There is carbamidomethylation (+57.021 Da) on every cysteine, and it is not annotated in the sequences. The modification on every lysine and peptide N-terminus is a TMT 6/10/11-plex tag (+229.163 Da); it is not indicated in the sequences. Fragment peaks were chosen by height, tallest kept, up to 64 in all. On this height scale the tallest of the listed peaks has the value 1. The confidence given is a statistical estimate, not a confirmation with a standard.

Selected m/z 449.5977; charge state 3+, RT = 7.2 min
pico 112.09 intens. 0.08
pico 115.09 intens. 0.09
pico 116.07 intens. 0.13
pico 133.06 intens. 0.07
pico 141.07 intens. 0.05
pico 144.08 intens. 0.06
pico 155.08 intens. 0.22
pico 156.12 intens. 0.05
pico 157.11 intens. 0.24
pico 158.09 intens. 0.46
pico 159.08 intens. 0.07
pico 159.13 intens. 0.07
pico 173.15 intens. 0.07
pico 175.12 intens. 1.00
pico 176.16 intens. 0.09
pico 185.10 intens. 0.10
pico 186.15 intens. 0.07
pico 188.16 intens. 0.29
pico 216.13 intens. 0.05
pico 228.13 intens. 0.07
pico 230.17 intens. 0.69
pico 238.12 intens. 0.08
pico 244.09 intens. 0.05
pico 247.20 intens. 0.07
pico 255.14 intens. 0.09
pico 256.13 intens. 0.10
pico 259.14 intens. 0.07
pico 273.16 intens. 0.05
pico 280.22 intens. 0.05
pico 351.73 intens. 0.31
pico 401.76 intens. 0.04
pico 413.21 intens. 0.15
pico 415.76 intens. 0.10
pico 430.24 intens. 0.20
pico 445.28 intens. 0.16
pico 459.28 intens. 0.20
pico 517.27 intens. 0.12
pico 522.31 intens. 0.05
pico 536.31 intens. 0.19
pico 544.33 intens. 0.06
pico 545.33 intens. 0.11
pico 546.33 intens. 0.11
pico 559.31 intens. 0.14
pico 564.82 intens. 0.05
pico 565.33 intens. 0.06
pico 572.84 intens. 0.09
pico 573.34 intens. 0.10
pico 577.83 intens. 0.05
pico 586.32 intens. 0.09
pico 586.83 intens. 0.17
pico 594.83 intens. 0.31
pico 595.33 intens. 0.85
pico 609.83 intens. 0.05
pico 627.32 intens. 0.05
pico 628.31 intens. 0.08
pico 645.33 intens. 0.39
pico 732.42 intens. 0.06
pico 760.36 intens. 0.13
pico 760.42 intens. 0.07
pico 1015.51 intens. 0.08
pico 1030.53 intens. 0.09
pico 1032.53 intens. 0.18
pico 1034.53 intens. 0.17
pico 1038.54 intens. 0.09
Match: KDQSPGTR - 0.99
Molecular formula: C51[13C]8H101N15[15N]2O18
Monoisotopic mass: 1345.7720 Da
Mass error: -0.5 ppm
Matched peaks:
175.12,y1
430.24,y4
517.27,y5
259.14,y5^2
645.33,y6
760.36,y7
351.73,b2^2
415.76,b3^2
459.28,b4^2
536.31,b6^2
157.11,y1-H2O
158.09,y1-NH3
413.21,y4-NH3
627.32,y6-H2O
628.31,y6-NH3
577.83,b7-H2O^2
238.12,internal PGT-H2O
256.13,internal PGT
112.09,imm R-NH3
230.17,tag ion

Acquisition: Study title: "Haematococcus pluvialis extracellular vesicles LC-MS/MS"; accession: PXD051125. The sample: organism: Haematococcus pluvialis; material: extracellular vesicles from culture medium; treatment: high light (350 µmol/m2/s) and sodium acetate (45 mM) stress; extract: exosome protein extraction kit, tryptic peptides; method: TMT labelling, HPLC fractionation, LC-MS/MS. Protease used: trypsin.